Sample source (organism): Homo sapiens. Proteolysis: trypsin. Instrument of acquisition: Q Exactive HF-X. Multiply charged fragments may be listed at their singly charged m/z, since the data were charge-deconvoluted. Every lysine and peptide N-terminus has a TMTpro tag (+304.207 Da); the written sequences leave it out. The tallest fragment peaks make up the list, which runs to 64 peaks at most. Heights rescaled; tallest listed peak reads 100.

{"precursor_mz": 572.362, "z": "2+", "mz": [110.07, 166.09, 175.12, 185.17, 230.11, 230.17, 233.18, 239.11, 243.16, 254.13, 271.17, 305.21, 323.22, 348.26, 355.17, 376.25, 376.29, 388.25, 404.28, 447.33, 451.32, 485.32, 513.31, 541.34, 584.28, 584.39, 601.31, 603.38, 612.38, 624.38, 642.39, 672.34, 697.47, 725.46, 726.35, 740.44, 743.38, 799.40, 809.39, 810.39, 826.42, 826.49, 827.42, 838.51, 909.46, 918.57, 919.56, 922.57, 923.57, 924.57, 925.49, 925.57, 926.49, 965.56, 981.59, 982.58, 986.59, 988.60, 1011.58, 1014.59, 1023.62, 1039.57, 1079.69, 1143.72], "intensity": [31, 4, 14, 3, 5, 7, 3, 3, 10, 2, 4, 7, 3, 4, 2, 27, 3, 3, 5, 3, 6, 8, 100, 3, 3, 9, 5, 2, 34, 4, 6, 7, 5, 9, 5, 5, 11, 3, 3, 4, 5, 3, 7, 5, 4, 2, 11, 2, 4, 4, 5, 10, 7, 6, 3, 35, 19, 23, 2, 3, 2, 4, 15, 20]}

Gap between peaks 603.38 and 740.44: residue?
Gap of 137.06 observed, consistent with residue mass 137.06 for histidine (H).

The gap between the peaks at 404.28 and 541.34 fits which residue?
The gap amounts to 137.06; the matching residue is histidine (H) at residue mass 137.06.

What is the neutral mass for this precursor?
1142.709 Da, found by subtracting 1.00728 from the m/z and multiplying the difference by 2.

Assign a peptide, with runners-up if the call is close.
VHTLTLR
Confidence: probable, 85%
Competing matches: nothing close

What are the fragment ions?
110.07	immonium H
175.12	y_1
243.16	y_4-17^2+
271.17	y_2-17
305.21	cleaved tag
376.29	a_1
404.28	b_1
541.34	b_2
603.38	y_5
624.38	b_3-18
642.39	b_3
740.44	y_6
838.51	b_5-18
1143.72	precursor